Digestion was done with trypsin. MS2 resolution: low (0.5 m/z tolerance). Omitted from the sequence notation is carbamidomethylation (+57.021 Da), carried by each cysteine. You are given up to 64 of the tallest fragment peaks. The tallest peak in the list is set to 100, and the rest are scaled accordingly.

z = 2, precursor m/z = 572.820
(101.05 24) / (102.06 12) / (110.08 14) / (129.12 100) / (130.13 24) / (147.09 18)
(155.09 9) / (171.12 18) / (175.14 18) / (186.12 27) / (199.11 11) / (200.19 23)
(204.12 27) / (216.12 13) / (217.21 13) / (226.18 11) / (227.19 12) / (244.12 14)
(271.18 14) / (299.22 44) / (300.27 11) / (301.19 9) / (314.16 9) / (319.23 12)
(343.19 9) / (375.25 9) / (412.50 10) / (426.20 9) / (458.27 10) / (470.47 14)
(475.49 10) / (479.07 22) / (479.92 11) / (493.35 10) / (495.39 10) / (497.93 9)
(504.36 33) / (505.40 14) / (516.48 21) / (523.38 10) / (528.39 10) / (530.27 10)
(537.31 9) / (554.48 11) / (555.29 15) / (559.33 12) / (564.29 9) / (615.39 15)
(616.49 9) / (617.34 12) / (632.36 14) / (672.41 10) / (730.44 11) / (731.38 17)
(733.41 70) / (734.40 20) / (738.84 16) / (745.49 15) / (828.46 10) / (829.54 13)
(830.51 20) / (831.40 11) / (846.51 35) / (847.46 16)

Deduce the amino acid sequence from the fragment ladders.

Since the precursor at m/z 572.820 has charge 2+, its neutral mass is 1143.625 Da.

y ions read from the C-terminal end; the starting point is water plus a proton (19.018):
y1 147.09: +128.07 = K/Q
y2 204.12: +57.03 = G
y3 319.23: +115.11 = D
y5 504.36: +185.13 = a gap that may be A + N, or G + K/Q (this step gives no order)
y6 632.36: +128.00 = K/Q
y7 733.41: +101.05 = T
y8 846.51: +113.10 = L/I
Last y -> MH+ (whole peptide): 298.12 = a stretch of undetermined residues

We read the b series from the N-terminus, starting from a proton (1.007):
b2 171.12: +170.11 = a gap that may be A + V, or G + L/I (this step gives no order)
b3 299.22: +128.10 = K/Q

Putting the steps together: (170.11 Da)(K/Q)LT(K/Q)(185.13 Da)DG(K/Q). This is not a full sequence. L stands for leucine or isoleucine, which have the same mass.

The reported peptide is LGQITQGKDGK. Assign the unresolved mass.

170.11 = LG (calculated 170.106)
185.13 = GK (calculated 185.116)
The peptide's calculated mass is 1143.625 Da.

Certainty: almost certain, 99%
Peaks accounted for: 129.12 y1-H2O, 147.09 y1, 171.12 b2, 186.12 y2-H2O, 204.12 y2, 271.18 a3, 299.22 b3, 319.23 y3, 504.36 y5, 505.40 y5 isotope, 516.48 y10++, 632.36 y6, 733.41 y7, 734.40 y7 isotope, 828.46 y8-H2O, 846.51 y8, 847.46 y8 isotope